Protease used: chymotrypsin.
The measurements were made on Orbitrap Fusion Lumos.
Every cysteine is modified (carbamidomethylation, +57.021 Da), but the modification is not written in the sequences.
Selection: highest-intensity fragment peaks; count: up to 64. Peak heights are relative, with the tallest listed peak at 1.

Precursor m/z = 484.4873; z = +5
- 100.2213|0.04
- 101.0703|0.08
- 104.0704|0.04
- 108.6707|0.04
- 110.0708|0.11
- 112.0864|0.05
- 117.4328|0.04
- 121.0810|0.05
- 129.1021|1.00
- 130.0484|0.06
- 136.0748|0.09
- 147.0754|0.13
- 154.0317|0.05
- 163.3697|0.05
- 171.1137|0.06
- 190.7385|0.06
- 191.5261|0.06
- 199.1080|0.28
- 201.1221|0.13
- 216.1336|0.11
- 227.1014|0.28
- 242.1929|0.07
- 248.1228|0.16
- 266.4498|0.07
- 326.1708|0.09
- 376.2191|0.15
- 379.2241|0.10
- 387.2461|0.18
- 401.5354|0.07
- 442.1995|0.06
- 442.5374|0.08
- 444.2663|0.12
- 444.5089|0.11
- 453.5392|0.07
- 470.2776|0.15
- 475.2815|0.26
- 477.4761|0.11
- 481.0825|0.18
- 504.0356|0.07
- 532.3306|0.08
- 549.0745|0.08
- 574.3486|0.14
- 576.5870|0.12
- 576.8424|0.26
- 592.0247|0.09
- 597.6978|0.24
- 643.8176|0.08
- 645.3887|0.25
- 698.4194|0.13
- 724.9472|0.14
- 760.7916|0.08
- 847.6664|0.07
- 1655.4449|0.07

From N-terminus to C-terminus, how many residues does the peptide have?
It contains 23 residues.

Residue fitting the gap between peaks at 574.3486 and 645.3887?
A difference of 71.0401 is observed; it matches alanine (A), residue mass 71.0371.

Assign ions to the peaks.
- imm Q, 101.0703
- y1-NH3, 130.0484
- y1, 147.0754
- a2, 199.1080
- b2, 227.1014
- y2, 248.1228
- b3, 326.1708
- y3, 376.2191
- y7^2, 387.2461
- y4, 475.2815
- precursor-NH3^5, 481.0825
- y5, 574.3486
- y17^3, 597.6978
- y6, 645.3887
- y20^3, 698.4194
- y13^2, 724.9472

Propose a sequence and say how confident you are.
PEVSSKGATISKKGFKKAVVKTQ
P(correct): 99%

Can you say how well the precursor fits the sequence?
The error is -0.2 ppm relative to the theoretical m/z of 484.4874.

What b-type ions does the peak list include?
b2 and b3.